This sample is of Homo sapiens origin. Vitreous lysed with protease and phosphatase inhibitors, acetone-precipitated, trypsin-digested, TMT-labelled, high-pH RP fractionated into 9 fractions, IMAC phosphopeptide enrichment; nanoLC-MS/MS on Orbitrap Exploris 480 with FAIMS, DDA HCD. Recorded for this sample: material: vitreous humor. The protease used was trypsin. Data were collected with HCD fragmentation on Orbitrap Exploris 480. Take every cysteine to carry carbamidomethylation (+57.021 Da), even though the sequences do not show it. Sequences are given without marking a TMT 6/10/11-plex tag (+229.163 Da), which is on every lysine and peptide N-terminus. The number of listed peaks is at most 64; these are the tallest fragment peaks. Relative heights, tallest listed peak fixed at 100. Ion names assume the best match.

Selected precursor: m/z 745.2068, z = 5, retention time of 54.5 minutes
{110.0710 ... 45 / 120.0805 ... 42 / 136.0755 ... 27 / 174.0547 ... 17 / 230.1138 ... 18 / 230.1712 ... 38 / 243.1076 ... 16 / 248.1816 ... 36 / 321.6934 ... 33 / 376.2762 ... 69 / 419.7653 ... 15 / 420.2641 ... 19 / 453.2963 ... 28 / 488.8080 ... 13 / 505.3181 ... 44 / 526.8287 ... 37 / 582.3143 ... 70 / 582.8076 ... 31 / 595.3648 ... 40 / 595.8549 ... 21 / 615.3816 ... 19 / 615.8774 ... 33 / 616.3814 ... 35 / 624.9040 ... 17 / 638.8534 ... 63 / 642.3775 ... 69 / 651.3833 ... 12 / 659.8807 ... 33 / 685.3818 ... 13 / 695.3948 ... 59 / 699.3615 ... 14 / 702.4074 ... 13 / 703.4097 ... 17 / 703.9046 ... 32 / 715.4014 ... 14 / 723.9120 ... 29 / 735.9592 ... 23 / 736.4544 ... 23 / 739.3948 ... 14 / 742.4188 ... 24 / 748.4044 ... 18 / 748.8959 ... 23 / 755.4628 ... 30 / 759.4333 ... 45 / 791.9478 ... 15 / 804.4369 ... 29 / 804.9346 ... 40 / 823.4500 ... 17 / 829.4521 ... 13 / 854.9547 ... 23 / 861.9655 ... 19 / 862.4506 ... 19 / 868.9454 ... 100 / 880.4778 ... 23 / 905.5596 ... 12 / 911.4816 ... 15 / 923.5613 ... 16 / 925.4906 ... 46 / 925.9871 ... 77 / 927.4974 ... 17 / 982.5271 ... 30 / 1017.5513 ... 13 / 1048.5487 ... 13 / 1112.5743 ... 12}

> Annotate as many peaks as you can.
imm(H) 110.0710, imm(F) 120.0805, whole tag 230.1712, int(NQ) 243.1076, y1 376.2762, y4^2 453.2963, y5^2 526.8287, b7^2 582.3143, y6^2 595.3648, b8^2 638.8534, y7^2 659.8807, b9^2 695.3948, y8-17^2 715.4014, y8^2 723.9120, y9^2 759.4333, b10^2 804.4369, b10^2+i 804.9346, y10^2 823.4500, b11^2 868.9454, y11^2 880.4778, b12^2 925.4906, b12^2+i 925.9871

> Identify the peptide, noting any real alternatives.
SMGGKEDLIW(+31.99)ELLNQAQEHFGKDK
Estimated confidence: 0.90
Other candidates: none close